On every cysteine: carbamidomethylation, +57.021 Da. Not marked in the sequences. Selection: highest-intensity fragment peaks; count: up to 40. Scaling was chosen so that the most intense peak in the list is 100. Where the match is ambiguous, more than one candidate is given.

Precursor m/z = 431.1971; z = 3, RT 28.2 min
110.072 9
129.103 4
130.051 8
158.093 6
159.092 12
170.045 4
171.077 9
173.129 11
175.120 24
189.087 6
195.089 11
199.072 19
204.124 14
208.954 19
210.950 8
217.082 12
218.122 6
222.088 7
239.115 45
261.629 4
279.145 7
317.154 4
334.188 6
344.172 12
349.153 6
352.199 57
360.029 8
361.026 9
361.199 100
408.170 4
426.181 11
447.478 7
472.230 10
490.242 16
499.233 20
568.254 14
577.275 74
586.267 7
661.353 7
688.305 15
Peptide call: THLM[Oxidation]SESEWR
Certainty: 99%
Chemical formula: C54H82N16O19S
Calculated mass: 1290.5663 Da
Bonds covered: 8 of 9
Organism: Homo sapiens
Neutral mass: 1290.569 Da
Assignments: 110.072 = immonium H, 158.093 = y1-NH3, 159.092 = immonium W, 175.120 = y1, 189.087 = internal SE-CO, 199.072 = internal SE-H2O, 217.082 = internal SE, 239.115 = b2, 334.188 = b3-H2O, 344.172 = y2-NH3, 349.153 = b6-H2O++, 352.199 = b3, 361.199 = y2, 472.230 = y3-H2O, 490.242 = y3, 499.233 = b4, 568.254 = b5-H2O, 577.275 = y4, 586.267 = b5, 688.305 = y5-H2O

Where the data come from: In terms of species, the sample is from Homo sapiens. Enzyme used for proteolysis: trypsin. Fragmentation | HCD.